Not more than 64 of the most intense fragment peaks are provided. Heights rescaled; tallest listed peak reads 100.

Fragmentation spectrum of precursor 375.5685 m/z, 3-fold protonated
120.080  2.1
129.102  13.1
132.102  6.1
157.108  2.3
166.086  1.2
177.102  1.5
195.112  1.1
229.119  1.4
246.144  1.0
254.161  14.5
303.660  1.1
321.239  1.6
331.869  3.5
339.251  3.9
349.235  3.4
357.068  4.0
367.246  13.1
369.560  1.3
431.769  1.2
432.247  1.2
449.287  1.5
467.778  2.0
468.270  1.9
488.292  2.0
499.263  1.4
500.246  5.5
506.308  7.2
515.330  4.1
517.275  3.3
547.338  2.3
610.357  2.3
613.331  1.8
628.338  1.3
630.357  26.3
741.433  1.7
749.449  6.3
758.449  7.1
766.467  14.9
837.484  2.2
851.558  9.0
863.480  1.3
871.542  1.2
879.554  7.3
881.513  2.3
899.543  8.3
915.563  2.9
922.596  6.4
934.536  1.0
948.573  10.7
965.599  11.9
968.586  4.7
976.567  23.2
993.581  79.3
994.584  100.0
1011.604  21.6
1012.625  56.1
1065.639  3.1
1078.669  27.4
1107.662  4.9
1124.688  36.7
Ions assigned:
b8	993.581
precursor	1124.688
y5	630.357
b8-NH3	976.567
b6	766.467
b2	254.161
b3	367.246
a8	965.599
a7	851.558
b7	879.554
y6	758.449
b6-NH3	749.449
y1	132.102
y8	968.586
y4	515.330
a3	339.251
b3-H2O	349.235
b5	610.357
b8-H2O++	488.292
y5-NH3	613.331
y6-NH3	741.433
internal-DRIN	499.263
y2-NH3	229.119
precursor-H2O+++	369.560
b7-NH3++	431.769
y7	871.542
y2	246.144
Top candidate: RPLKDRINL 0.99
PTMs: none | Molecular formula: C49H89N17O13 | Theoretical neutral mass: 1123.6826 Da | Precursor mass error: +1.0 ppm | Intensity explained: 48% | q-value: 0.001 | Source protein: Dihydrofolate reductase 2, mitochondrial (DHFR2, Q86XF0) | Measured neutral mass: 1123.684 Da | Stretches of unproven order: none

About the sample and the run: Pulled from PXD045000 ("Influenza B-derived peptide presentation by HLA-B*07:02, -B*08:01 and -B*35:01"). Taxonomy: Homo sapiens. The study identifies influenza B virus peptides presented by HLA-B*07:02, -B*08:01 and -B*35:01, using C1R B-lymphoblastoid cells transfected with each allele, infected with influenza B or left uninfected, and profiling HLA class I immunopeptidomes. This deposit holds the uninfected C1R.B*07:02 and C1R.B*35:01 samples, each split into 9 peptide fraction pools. Digestion protocol: none (no protease). The experiment used Q Exactive as its mass spectrometer.